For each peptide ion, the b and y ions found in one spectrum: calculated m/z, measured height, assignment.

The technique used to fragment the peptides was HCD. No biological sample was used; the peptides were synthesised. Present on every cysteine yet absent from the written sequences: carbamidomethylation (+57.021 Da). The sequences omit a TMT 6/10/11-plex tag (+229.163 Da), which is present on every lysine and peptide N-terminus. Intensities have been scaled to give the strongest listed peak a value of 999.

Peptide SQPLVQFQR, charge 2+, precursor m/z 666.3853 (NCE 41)
1015.568 : 50 [y8]
887.510 : 330 [y7]
882.525 : 130 [b6]
790.457 : 60 [y6]
754.466 : 280 [b5]
677.373 : 80 [y5]
655.398 : 569 [b4]
578.305 : 110 [y4]
542.314 : 130 [b3]
450.246 : 100 [y3]
445.261 : 999 [b2]
444.259 : 50 [y7^2]
317.202 : 450 [b1]
303.178 : 80 [y2]
175.119 : 450 [y1]

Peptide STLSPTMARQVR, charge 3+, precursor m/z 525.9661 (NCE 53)
958.525 : 10 [y8]
816.466 : 20 [b6]
701.390 : 10 [b11^2]
618.366 : 230 [b4]
531.334 : 350 [b3]
523.282 : 20 [y9^2]
479.766 : 20 [y8^2]
418.250 : 999 [b2]
402.246 : 130 [y3]
380.716 : 20 [y6^2]
317.202 : 519 [b1]
315.196 : 20 [y5^2]
274.187 : 100 [y2]
175.119 : 709 [y1]

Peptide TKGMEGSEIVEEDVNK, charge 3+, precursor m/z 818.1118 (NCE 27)
1447.748 : 20 [y11]
1391.760 : 30 [b9]
1278.676 : 40 [b8]
1174.652 : 40 [y8]
1149.634 : 110 [b7]
1061.568 : 210 [y7]
1039.030 : 50 [b15^2]
1005.580 : 10 [b5]
982.008 : 130 [b14^2]
962.499 : 330 [y6]
932.474 : 440 [b13^2]
874.961 : 260 [b12^2]
833.457 : 330 [y5]
810.439 : 589 [b11^2]
745.918 : 779 [b10^2]
704.414 : 300 [y4]
696.384 : 999 [b9^2]
639.842 : 769 [b8^2]
589.387 : 310 [y3]
587.829 : 10 [y8^2]
575.321 : 90 [b7^2]
531.805 : 50 [b6^2]
531.287 : 20 [y7^2]
503.294 : 180 [b5^2]
490.319 : 430 [y2]
438.772 : 60 [b4^2]
376.276 : 180 [y1]
373.252 : 20 [b3^2]
344.742 : 30 [b2^2]
331.218 : 20 [b1]

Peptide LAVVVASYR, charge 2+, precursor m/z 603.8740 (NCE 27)
869.566 : 250 [b7]
864.494 : 879 [y8]
793.457 : 330 [y7]
782.534 : 330 [b6]
711.497 : 440 [b5]
694.388 : 480 [y6]
612.428 : 519 [b4]
513.360 : 400 [b3]
496.251 : 120 [y4]
425.214 : 100 [y3]
414.291 : 450 [b2]
343.254 : 999 [b1]
338.182 : 190 [y2]
175.119 : 859 [y1]

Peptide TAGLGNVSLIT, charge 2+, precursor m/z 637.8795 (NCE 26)
1042.609 : 999 [b9]
929.525 : 558 [b8]
842.493 : 294 [b7]
743.425 : 617 [b6]
629.382 : 323 [b5]
572.361 : 250 [b4]
459.276 : 44 [b3]
402.255 : 29 [b2]
346.234 : 15 [y3]
233.150 : 294 [y2]

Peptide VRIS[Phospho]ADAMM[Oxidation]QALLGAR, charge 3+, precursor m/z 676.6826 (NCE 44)
728.441 : 410 [y7]
600.383 : 709 [y6]
577.286 : 110 [b8^2]
529.346 : 549 [y5]
511.765 : 190 [b7^2]
485.340 : 90 [b2]
476.247 : 340 [b6^2]
416.262 : 569 [y4]
383.215 : 60 [b4^2]
329.239 : 320 [b1]
303.178 : 460 [y3]
299.716 : 90 [b3^2]
246.156 : 90 [y2]
243.174 : 959 [b2^2]
175.119 : 999 [y1]

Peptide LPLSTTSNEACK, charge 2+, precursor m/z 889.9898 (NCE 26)
1436.725 : 629 [y11]
1403.704 : 20 [b11]
1339.672 : 20 [y10]
1243.673 : 20 [b10]
1226.588 : 90 [y9]
1172.636 : 50 [b9]
1139.556 : 60 [y8]
1043.593 : 10 [b8]
1038.509 : 70 [y7]
937.461 : 80 [y6]
929.551 : 20 [b7]
850.429 : 50 [y5]
842.518 : 30 [b6]
741.471 : 40 [b5]
736.386 : 40 [y4]
718.866 : 420 [y11^2]
640.423 : 60 [b4]
613.798 : 10 [y9^2]
607.344 : 120 [y3]
553.391 : 80 [b3]
536.306 : 80 [y2]
440.307 : 20 [b2]
376.276 : 80 [y1]
343.254 : 999 [b1]

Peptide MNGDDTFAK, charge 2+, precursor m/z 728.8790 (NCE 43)
1096.547 : 90 [y8]
1081.482 : 80 [b8]
1010.445 : 150 [b7]
925.483 : 20 [y6]
863.377 : 260 [b6]
810.456 : 190 [y5]
762.329 : 919 [b5]
695.429 : 420 [y4]
647.302 : 539 [b4]
594.381 : 280 [y3]
532.275 : 120 [b3]
475.254 : 350 [b2]
447.313 : 659 [y2]
376.276 : 999 [y1]
361.211 : 749 [b1]

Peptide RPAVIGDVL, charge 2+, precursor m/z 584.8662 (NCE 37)
1037.630 : 10 [b8]
938.562 : 120 [b7]
766.514 : 10 [b5]
653.430 : 30 [b4]
554.361 : 20 [b3]
519.319 : 100 [b8^2]
469.785 : 999 [b7^2]
412.271 : 30 [b6^2]
386.271 : 40 [b1]
383.760 : 30 [b5^2]
327.218 : 30 [b4^2]
231.170 : 20 [y2]
132.102 : 40 [y1]

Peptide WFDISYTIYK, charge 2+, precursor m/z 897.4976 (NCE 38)
1418.719 : 30 [b9]
1378.746 : 90 [y9]
1255.656 : 50 [b8]
1231.677 : 60 [y8]
1142.572 : 120 [b7]
1116.650 : 160 [y7]
1041.524 : 70 [b6]
1003.566 : 220 [y6]
916.534 : 150 [y5]
878.461 : 220 [b5]
791.429 : 190 [b4]
753.471 : 190 [y4]
678.345 : 999 [b3]
652.423 : 200 [y3]
563.318 : 140 [b2]
539.339 : 500 [y2]
416.250 : 450 [b1]
376.276 : 509 [y1]

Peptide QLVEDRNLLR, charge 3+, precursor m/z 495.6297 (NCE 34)
814.451 : 120 [b5]
699.424 : 280 [b4]
671.431 : 50 [y5]
655.885 : 350 [b9^2]
599.343 : 290 [b8^2]
570.381 : 170 [b3]
564.330 : 70 [y9^2]
542.801 : 190 [b7^2]
515.330 : 120 [y4]
507.788 : 20 [y8^2]
485.780 : 70 [b6^2]
471.313 : 300 [b2]
401.287 : 30 [y3]
393.733 : 999 [y6^2]
358.229 : 180 [b1]
336.219 : 480 [y5^2]
288.203 : 60 [y2]
175.119 : 370 [y1]

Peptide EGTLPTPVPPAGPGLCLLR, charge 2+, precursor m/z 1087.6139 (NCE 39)
1816.015 : 30 [y18]
1657.946 : 40 [y16]
1544.862 : 519 [y15]
1500.826 : 50 [b14]
1447.809 : 70 [y14]
1346.752 : 400 [b12]
1249.708 : 30 [y12]
1150.640 : 749 [y11]
1053.587 : 120 [y10]
1024.588 : 230 [b8]
956.535 : 40 [y9]
925.519 : 30 [b7]
885.497 : 80 [y8]
829.477 : 70 [y16^2]
828.476 : 330 [y7]
727.419 : 50 [b5]
630.366 : 839 [b4]
575.824 : 180 [y11^2]
561.318 : 40 [y4]
527.297 : 20 [y10^2]
517.282 : 999 [b3]
416.234 : 160 [b2]
401.287 : 30 [y3]
359.213 : 230 [b1]
288.203 : 30 [y2]
175.119 : 130 [y1]